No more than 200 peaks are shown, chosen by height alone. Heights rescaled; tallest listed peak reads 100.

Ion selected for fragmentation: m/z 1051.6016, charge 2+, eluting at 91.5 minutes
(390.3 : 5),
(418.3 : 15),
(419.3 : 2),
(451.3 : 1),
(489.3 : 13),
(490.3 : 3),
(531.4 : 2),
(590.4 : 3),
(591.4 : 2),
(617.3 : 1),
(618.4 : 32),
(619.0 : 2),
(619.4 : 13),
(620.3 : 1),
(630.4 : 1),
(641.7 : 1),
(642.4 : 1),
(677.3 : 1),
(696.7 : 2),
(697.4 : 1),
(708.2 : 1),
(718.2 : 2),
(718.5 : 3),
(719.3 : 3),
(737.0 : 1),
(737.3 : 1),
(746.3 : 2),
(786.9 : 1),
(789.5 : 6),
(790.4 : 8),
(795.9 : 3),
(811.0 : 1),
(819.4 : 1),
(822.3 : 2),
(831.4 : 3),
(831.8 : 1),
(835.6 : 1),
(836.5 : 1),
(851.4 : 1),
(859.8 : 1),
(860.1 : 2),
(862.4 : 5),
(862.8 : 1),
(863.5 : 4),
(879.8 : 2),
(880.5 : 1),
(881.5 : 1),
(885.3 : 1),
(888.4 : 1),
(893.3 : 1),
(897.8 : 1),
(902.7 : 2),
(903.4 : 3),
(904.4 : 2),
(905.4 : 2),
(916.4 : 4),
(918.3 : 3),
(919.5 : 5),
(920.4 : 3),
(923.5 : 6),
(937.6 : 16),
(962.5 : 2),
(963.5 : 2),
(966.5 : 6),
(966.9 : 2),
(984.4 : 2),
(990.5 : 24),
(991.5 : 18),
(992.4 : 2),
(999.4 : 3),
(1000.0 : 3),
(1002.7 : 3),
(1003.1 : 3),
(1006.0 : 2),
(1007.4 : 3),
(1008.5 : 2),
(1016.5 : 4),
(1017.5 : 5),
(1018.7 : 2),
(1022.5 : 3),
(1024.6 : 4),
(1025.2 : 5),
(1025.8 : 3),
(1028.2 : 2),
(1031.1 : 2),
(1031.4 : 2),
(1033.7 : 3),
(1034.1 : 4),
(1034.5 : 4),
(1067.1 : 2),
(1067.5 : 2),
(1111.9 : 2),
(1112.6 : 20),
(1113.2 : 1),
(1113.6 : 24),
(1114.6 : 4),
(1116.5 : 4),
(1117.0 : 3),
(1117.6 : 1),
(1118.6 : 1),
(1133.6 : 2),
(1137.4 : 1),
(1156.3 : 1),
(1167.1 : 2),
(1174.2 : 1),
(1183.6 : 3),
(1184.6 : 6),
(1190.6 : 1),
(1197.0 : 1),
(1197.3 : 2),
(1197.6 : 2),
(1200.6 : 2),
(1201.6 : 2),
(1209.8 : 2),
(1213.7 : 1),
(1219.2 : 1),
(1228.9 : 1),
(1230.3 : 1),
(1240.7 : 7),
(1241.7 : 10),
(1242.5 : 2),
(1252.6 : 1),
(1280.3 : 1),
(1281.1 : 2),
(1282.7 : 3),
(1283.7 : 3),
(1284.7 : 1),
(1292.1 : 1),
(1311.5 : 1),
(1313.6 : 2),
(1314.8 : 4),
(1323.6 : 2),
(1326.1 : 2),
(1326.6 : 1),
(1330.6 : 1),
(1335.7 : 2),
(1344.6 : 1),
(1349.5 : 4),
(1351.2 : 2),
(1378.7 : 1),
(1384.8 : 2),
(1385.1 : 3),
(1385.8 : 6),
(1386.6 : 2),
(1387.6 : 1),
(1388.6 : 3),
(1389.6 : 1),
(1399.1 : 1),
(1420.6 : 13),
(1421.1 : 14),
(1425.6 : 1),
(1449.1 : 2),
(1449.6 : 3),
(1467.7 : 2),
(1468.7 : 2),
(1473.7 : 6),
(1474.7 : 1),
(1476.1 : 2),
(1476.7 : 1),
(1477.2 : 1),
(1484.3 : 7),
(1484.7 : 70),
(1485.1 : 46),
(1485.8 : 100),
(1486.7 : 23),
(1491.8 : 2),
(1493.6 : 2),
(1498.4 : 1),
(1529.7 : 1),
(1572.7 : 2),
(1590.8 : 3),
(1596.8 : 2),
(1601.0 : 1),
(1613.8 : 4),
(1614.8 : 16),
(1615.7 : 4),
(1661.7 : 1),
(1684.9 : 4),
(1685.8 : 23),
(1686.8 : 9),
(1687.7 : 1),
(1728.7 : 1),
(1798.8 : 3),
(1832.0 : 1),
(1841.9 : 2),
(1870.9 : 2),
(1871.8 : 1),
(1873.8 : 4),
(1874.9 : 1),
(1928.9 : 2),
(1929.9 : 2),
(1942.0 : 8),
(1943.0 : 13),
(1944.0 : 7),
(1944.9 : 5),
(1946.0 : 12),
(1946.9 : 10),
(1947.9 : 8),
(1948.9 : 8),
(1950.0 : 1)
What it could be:
* [TMTpro]-LAEPFGAPLLAGSAQISR (confidence 90%)
Mods: a TMTpro tag on the N-terminus | Chemical formula: C89[13C]7H157N23[15N]2O27 | Theoretical neutral mass: 2101.1856 Da | Precursor error: +1.4 ppm | Matched intensity: 26% | Bonds covered: 9 of 17 | Source protein: Archaeal seryl-tRNA synthetase-related sequence (KY5_4562, A0A291QCR6) | Residues: 119-136
Labelled peaks:
a1	390.3
b1	418.3
b1 isotope	419.3
b2	489.3
b2 isotope	490.3
a3	590.4
b3	618.4
y7	718.5
y8	789.5
b5	862.4
b6	919.5
b6 isotope	920.4
a7	962.5
b7	990.5
b7 isotope	991.5
y11	1112.6
b9	1200.6
y13	1240.7
b10	1313.6
y15-NH3	1467.7
y15-NH3 isotope	1468.7
y15	1484.7
y16-NH3	1596.8
y16	1613.8
y17	1684.9

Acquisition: Sample organism: Streptomyces formicae. Enzyme used for proteolysis: trypsin. Run on Orbitrap Eclipse, fragmented with CID. Fragments were measured at unit resolution, so match them within 0.5 m/z.